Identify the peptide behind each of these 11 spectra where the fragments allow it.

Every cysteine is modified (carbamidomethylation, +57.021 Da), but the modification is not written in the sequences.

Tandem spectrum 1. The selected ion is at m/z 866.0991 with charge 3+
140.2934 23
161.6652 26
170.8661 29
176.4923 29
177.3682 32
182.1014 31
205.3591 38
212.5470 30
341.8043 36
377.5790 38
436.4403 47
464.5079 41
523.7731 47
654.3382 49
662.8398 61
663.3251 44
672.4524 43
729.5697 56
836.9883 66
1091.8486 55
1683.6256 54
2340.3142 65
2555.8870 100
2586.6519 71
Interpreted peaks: 662.8398 (y(12)²⁺), 523.7731 (b(9)²⁺)
Interpretation: SIAAEWKM[Oxidation]IEPDAVGDDLRQHAK, probability 0.60

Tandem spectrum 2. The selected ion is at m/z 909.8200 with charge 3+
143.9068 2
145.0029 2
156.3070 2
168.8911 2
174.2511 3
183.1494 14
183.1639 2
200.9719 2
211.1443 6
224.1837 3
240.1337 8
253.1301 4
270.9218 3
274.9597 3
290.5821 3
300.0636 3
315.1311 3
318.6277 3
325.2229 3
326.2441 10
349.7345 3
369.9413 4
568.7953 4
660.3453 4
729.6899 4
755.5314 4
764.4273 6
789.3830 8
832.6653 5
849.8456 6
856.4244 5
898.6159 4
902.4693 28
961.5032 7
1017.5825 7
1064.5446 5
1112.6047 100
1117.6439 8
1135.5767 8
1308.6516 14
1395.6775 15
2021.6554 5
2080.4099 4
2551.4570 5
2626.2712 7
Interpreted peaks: 660.3453 (y(6)), 789.3830 (y(7) +E), 902.4693 (y(8) +L), 1112.6047 (y(10) +PI), 240.1337 (b(3) +AAP), 1017.5825 (b(12)), 183.1494 (int(PL-CO)), 211.1443 (int(PL)), 315.1311 (int(ENA))
Interpretation: AAPLPGPTAAGIVGENAQPILESNIGNR, probability 0.60

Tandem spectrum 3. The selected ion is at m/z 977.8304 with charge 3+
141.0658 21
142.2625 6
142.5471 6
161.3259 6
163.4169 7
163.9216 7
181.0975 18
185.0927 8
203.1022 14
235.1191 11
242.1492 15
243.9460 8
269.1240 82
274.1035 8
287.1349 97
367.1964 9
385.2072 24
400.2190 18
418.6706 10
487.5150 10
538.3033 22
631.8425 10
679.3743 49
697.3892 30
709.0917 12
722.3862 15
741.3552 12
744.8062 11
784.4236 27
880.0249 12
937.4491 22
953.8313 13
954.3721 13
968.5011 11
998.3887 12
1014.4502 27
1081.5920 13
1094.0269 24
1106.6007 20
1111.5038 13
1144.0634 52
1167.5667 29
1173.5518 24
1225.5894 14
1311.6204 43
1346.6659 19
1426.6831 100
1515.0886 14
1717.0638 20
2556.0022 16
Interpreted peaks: 203.1022 (y(2) +SP), 1426.6831 (y(13)), 287.1349 (b(3) +GTQ), 400.2190 (b(4) +L), 697.3892 (b(7) +PTV), 784.4236 (b(8) +S), 968.5011 (b(10) +PS), 185.0927 (y(2)-H2O), 1014.4502 (y(9)-H2O), 1111.5038 (y(10)-H2O), 1311.6204 (y(12)-H2O), 141.0658 (b(2)-H2O), 269.1240 (b(3)-H2O), 679.3743 (b(7)-H2O), 235.1191 (int(PH)), 242.1492 (int(QL)), 274.1035 (int(EGS)), 385.2072 (int(PTVS)), 538.3033 (int(PPVMI)), 741.3552 (int(PHTEYI))
Interpretation: GTQLPTVSPSPPVMIPTVPHTEYIEGSP, probability 0.90
Mass error: -1.4 ppm

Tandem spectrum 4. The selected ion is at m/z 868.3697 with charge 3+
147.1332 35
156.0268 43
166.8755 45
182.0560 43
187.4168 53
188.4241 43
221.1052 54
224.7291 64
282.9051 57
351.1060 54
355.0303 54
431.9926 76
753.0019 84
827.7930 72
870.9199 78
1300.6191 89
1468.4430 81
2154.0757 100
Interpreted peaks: 1300.6191 (b(11))
Interpretation: SPKIHENVHEEEEDM[Oxidation]DSYQDR, probability 0.60

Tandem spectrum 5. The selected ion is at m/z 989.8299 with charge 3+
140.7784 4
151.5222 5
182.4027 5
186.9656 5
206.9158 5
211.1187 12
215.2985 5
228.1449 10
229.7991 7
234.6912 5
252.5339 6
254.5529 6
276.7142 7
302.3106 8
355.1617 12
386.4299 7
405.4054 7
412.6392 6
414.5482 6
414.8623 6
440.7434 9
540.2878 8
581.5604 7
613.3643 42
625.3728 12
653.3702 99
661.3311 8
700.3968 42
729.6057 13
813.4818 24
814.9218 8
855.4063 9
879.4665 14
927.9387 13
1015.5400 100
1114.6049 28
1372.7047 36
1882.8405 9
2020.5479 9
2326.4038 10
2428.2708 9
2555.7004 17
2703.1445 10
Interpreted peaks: 613.3643 (y(6)), 700.3968 (y(7) +S), 813.4818 (y(8) +I), 1015.5400 (y(10) +SD), 1114.6049 (y(11) +V), 1372.7047 (y(14) +NGS), 228.1449 (b(2) +AR), 540.2878 (b(5) +PSQ), 653.3702 (b(6) +L), 879.4665 (b(8) +PE), 855.4063 (b(16)²⁺), 211.1187 (b(2)-NH3), 661.3311 (b(13)-H2O²⁺), 625.3728 (a(6)), 355.1617 (int(PEQ))
Interpretation: ARPSQLPEQSSSAQQNGSVSDISPVQAAK, probability 0.90
Mass error: -0.5 ppm

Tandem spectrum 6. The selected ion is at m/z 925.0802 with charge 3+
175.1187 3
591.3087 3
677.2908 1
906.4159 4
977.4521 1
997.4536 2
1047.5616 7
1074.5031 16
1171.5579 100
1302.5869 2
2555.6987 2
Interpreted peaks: 175.1187 (y(1) +R), 591.3087 (y(5)), 906.4159 (y(8) +AED), 977.4521 (y(9) +A), 1074.5031 (y(10) +P), 1171.5579 (y(11) +P), 1302.5869 (y(12) +M)
Interpretation: YSTPTYTGAQSEGQMPPAAEDTVTDR, probability 0.90
Mass error: +0.1 ppm

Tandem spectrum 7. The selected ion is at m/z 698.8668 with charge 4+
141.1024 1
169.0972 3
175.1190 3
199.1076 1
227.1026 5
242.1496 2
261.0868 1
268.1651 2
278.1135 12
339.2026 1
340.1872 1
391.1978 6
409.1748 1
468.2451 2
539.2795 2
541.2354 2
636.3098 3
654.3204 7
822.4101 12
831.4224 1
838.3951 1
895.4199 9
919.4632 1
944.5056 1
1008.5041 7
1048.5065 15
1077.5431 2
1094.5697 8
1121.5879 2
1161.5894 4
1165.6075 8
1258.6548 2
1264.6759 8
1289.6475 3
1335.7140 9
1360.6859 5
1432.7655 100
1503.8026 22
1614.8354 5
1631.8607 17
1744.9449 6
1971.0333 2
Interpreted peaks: 175.1190 (y(1) +R), 1094.5697 (y(9)), 1165.6075 (y(10) +A), 1264.6759 (y(11) +V), 1335.7140 (y(12) +A), 1432.7655 (y(13) +P), 1503.8026 (y(14) +A), 1631.8607 (y(15) +Q), 1744.9449 (y(16) +I), 1971.0333 (y(18) +PE), 541.2354 (b(5)), 654.3204 (b(6) +L), 822.4101 (b(8) +PA), 919.4632 (b(9) +P), 1048.5065 (b(10) +E), 1161.5894 (b(11) +I), 1289.6475 (b(12) +Q), 1360.6859 (b(13) +A), 1077.5431 (y(9)-NH3), 539.2795 (y(9)-NH3²⁺), 1614.8354 (y(15)-NH3), 636.3098 (b(6)-H2O), 141.1024 (int(PA-CO)), 169.0972 (int(PA)), 199.1076 (int(PE-CO)), 227.1026 (int(PE)), 242.1496 (int(IQ)), 268.1651 (int(PAV)), 339.2026 (int(APAV)), 340.1872 (int(PEI)), 468.2451 (int(PEIQ))
Interpretation: SQTHSLPAPEIQAPAVAPPRPQTQDR, probability 0.99
Mass error: +0.6 ppm

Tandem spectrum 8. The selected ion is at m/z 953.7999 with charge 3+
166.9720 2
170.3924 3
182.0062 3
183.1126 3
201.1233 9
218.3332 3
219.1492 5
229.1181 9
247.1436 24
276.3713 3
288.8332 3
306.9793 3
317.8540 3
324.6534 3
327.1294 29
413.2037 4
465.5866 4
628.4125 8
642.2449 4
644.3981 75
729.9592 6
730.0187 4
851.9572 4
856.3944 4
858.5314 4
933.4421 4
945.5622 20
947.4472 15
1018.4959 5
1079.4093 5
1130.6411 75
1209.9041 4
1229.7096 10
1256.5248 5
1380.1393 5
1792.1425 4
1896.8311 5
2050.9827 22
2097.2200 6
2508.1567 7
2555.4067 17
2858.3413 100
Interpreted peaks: 644.3981 (y(6)), 858.5314 (y(8) +TL), 945.5622 (y(9) +S), 1130.6411 (y(11) +GQ), 1229.7096 (y(12) +V), 851.9572 (y(16)²⁺), 247.1436 (b(2) +FV), 1896.8311 (b(17)-H2O), 219.1492 (a(2)), 183.1126 (int(LS-H2O)), 201.1233 (int(LS)), 229.1181 (int(VE)), 327.1294 (int(PND))
Interpretation: FVVEDYDTTSPNDFVGQSTLPLSSLK, probability 0.90
Mass error: -2.9 ppm

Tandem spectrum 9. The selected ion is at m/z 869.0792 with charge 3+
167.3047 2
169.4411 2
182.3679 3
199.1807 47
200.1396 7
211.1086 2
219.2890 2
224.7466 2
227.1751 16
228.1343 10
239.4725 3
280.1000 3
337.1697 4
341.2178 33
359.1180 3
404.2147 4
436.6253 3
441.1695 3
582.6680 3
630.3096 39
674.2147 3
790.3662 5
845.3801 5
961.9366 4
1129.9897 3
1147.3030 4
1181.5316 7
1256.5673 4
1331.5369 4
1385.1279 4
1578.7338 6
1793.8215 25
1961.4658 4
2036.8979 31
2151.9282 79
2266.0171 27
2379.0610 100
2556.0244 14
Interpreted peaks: 404.2147 (y(3) +QEK), 630.3096 (y(5) +PE), 1578.7338 (y(14)), 1793.8215 (y(16) +SQ), 961.9366 (y(17)²⁺ +E), 2036.8979 (y(18) +N), 2151.9282 (y(19) +D), 2379.0610 (y(21) +NL), 227.1751 (b(2) +II), 341.2178 (b(3) +N), 845.3801 (y(15)-NH3²⁺), 1181.5316 (y(21)-NH3²⁺), 199.1807 (a(2)), 200.1396 (int(IN-CO)), 228.1343 (int(IN)), 359.1180 (int(DNE))
Interpretation: IINLDNESQTTSSSNNEKPEQEK, probability 0.90
Mass error: +0.3 ppm

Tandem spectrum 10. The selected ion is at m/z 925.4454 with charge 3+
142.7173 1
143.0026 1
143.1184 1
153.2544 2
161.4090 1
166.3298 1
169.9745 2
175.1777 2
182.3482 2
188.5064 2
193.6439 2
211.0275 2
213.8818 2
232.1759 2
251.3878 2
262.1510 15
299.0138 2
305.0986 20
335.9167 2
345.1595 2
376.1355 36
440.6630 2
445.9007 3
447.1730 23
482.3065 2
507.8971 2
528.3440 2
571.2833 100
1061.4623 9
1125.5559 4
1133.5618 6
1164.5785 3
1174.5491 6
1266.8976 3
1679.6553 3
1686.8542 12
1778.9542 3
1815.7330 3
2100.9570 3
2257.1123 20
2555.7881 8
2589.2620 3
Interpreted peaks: 262.1510 (y(2) +SR), 571.2833 (y(5) +PPD), 2257.1123 (y(21)), 1164.5785 (y(22)²⁺ +A), 305.0986 (b(2) +[Acetyl]-MM), 376.1355 (b(3) +A), 447.1730 (b(4) +A), 345.1595 (int(MAAA))
Interpretation: [Acetyl]-MMAAAPIQQNGTHTGVPIDLDPPDSR, probability 0.60

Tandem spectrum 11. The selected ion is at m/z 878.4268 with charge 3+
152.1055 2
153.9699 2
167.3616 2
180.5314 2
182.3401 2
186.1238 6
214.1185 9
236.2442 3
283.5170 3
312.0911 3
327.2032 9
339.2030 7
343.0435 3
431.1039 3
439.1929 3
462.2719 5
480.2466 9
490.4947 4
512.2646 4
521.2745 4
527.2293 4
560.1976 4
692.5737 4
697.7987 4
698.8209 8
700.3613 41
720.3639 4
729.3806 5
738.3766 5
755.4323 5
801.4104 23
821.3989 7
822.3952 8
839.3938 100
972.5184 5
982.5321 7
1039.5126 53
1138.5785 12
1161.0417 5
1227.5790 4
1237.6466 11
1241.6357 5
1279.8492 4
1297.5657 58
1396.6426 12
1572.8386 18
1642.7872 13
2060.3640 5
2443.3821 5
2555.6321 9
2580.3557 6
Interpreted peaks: 480.2466 (y(4)), 839.3938 (y(7) +PFD), 1039.5126 (y(9) +TV), 1138.5785 (y(10) +V), 1237.6466 (y(11) +V), 439.1929 (b(4)), 738.3766 (b(7) +SVL), 1297.5657 (b(13)), 1396.6426 (b(14) +V), 698.8209 (b(14)²⁺), 720.3639 (b(7)-H2O)
Interpretation: ETAHSVLGSDANDVVVTVPFDFGEK, probability 0.90
Mass error: -2.7 ppm

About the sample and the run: Derived from Mus musculus. The study identifies RNA sequence elements in mouse 3′ UTRs that direct transcripts to neurites, using a massively parallel reporter assay in neuronal cell lines. Proteins binding the identified localization elements were found by pull-down with desthiobiotinylated RNA probes from lysates of differentiated CAD or N2a cells, followed by LC-MS/MS. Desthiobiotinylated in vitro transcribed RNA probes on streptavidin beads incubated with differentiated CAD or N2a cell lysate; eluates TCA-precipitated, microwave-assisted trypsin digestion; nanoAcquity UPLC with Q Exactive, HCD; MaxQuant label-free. Digested with trypsin. MS instrument: Q Exactive HF. Processing: isotope clusters collapsed and converted to charge 1; other peaks left as measured.